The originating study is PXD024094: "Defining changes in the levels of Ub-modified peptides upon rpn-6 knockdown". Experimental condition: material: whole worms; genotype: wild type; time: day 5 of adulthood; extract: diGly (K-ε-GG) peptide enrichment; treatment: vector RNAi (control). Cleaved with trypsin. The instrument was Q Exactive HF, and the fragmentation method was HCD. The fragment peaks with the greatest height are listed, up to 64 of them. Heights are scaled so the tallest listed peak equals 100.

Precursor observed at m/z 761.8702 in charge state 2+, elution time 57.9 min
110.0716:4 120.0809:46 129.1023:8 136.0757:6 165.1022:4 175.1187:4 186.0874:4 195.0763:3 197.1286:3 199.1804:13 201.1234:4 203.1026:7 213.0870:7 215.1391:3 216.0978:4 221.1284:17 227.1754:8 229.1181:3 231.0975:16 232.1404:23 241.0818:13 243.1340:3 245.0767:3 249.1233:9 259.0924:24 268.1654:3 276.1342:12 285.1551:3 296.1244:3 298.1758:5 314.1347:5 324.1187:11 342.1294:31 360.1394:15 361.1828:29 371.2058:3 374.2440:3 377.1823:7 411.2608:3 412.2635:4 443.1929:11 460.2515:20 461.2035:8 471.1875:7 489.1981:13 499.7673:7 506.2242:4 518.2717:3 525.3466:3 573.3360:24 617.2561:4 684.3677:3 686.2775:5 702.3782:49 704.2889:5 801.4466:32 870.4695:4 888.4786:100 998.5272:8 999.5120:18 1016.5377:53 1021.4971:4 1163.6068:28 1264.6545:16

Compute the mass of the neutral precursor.
1521.726 Da. Working: subtract the proton mass 1.00728 from the m/z, then multiply by 2.

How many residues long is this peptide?
The peptide is 13 residues long.

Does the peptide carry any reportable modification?
Negative.

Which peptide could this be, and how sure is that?
EETFQSVELVEGR - 99%

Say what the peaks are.
y1 175.1187; y2 232.1404; y3 361.1828; y4 460.2515; y5 573.3360; y6 702.3782; y7 801.4466; y8 888.4786; y9 1016.5377; y10 1163.6068; y11 1264.6545; b2 259.0924; b3 360.1394; y6-H2O 684.3677; y8-H2O 870.4695; y9-H2O 998.5272; y9-NH3 999.5120; y9-H2O++ 499.7673; b2-H2O 241.0818; b3-H2O 342.1294; b4-H2O 489.1981; b5-H2O 617.2561; b6-H2O 704.2889; a2 231.0975; VE-CO internal 201.1234; EL-CO internal 215.1391; QS internal 216.0978; TF-CO internal 221.1284; VE internal 229.1181; EL internal 243.1340; TF internal 249.1233; FQ internal 276.1342; TFQ internal 377.1823; ETFQ internal 506.2242; Imm-F 120.0809

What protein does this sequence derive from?
Calponin-homology (CH) domain-containing protein (cpn-3, O01542), residues 104 to 116.

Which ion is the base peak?
You are looking at y8 at m/z 888.4786, which corresponds to the last 8 residues (SVELVEGR), charge 1+.

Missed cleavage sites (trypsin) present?
No missed sites.

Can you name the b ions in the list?
b2 and b3.